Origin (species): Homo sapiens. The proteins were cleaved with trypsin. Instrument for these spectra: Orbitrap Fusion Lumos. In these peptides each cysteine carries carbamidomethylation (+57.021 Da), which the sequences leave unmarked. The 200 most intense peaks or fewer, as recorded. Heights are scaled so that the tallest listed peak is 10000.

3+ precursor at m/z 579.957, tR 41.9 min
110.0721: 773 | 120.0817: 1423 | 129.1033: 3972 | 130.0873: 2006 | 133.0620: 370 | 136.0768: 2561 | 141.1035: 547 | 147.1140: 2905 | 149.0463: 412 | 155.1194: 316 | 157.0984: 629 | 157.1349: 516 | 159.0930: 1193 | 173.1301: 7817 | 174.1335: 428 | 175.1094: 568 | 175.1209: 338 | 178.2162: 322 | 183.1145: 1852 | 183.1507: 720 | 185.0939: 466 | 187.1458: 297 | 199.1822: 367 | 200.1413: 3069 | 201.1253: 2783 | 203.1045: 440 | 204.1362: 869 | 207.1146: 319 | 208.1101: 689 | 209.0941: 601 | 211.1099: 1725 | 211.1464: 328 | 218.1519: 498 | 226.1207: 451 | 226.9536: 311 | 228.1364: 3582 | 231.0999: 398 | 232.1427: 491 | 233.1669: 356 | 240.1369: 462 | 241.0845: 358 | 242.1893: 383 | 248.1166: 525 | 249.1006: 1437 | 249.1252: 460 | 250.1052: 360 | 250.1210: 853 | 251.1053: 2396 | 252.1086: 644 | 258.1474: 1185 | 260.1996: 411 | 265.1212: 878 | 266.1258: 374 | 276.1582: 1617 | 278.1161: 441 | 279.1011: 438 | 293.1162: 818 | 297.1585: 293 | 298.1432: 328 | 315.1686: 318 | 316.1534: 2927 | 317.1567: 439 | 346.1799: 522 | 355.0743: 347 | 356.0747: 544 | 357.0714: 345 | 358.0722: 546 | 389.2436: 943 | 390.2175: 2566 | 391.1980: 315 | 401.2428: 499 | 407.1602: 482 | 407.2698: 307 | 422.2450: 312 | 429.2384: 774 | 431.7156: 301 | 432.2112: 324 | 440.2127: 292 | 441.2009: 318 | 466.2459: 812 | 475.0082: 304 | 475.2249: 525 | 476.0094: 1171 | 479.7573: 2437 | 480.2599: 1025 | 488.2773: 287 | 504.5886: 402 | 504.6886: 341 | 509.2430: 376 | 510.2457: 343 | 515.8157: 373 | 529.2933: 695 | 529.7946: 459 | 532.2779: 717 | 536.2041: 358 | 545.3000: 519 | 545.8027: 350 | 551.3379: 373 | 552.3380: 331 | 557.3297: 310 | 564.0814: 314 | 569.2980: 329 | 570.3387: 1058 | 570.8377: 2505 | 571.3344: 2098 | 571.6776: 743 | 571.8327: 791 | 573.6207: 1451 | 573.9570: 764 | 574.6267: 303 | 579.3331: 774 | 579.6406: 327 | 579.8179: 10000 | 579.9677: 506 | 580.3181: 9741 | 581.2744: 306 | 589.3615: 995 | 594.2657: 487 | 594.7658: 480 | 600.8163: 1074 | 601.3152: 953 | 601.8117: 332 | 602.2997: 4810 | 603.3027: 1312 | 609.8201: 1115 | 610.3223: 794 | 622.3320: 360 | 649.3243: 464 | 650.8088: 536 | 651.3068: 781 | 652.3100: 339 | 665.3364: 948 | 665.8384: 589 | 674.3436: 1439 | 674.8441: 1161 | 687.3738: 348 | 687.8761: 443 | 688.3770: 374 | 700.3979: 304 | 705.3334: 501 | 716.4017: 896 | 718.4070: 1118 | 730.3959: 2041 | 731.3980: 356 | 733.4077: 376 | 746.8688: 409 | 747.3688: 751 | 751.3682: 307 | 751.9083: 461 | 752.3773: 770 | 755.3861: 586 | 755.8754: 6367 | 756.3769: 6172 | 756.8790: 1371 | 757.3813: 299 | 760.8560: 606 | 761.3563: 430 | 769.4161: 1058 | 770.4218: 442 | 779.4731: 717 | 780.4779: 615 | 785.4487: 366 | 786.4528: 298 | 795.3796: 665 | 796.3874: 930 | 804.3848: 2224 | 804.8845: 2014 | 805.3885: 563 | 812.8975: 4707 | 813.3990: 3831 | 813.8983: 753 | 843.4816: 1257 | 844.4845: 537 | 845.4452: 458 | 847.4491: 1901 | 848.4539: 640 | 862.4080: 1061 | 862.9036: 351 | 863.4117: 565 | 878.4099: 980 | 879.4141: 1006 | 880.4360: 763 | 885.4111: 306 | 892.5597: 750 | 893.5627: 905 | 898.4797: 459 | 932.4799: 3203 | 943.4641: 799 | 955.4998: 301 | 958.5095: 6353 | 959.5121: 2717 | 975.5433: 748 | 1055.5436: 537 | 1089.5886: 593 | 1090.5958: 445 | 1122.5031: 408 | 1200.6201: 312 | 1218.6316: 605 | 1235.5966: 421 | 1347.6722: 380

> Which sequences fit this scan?
LNYEENKEESLLEK [very high, 99%]

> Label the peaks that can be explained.
147.11 → y1
276.16 → y2
389.24 → y3
589.36 → y5
718.41 → y6
847.45 → y7
975.54 → y8
488.28 → y8^2
1089.59 → y9
545.30 → y9^2
1218.63 → y10
609.82 → y10^2
1347.67 → y11
674.34 → y11^2
755.88 → y12^2
812.90 → y13^2
228.14 → b2
391.20 → b3
796.39 → b13^2
129.10 → y1-18
130.09 → y1-17
258.15 → y2-18
700.40 → y6-18
1200.62 → y10-18
600.82 → y10-18^2
665.34 → y11-18^2
746.87 → y12-18^2
747.37 → y12-17^2
804.38 → y13-17^2
211.11 → b2-17
200.14 → a2
407.16 → internal-NYE
536.20 → internal-NYEE
136.08 → imm. Y
545.80 → y9^2 isotope
601.32 → y10-18^2 isotope
601.81 → y10-18^2 2nd isotope
610.32 → y10^2 isotope
665.84 → y11-18^2 isotope
674.84 → y11^2 isotope
756.38 → y12^2 isotope
756.88 → y12^2 2nd isotope
757.38 → y12^2 3rd isotope
804.88 → y13-17^2 isotope
805.39 → y13-17^2 2nd isotope
813.40 → y13^2 isotope
813.90 → y13^2 2nd isotope
848.45 → y7 isotope
1090.60 → y9 isotope
Apparently also in the isolation window: TVDLKPDWGK (2+), giving b2 201.13, y2 204.14, b3 316.15, y3 390.22, b4 429.24, y5 602.30, y6 730.40, b7 769.42, y7 843.48, b8 955.50, y8 958.51